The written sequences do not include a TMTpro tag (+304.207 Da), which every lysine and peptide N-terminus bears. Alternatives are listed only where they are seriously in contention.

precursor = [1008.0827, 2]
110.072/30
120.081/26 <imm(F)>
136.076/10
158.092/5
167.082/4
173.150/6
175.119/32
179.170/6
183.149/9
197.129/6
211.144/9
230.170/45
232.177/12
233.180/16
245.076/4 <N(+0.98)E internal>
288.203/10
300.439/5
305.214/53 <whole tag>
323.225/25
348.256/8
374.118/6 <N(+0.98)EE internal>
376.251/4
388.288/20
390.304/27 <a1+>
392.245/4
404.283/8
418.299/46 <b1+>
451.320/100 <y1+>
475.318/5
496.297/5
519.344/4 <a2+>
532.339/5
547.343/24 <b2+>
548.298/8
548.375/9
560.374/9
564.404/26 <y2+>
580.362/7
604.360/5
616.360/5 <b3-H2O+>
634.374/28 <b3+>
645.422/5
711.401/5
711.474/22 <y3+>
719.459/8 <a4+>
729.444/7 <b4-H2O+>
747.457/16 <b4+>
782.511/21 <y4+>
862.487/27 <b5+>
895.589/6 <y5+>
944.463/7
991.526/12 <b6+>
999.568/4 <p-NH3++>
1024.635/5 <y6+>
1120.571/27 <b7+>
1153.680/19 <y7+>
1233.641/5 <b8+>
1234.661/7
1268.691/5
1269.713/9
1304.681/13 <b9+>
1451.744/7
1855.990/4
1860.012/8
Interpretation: IESLN(+0.98)EEIAFLK 0.99
Elemental formula: C80[13C]14H153N15[15N]4O28
Bonds covered: 11 of 11
Source protein: Desmin (DES, P17661)
Taxon: Homo sapiens
Precursor neutral mass: 2014.151 Da
Order not fixed by the main ion series: none

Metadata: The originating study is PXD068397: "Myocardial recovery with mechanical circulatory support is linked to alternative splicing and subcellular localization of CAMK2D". The material is from Homo sapiens. Digest: trypsin. The instrument used was Q Exactive HF-X. The software merged each recognised isotope cluster into one peak at charge 1.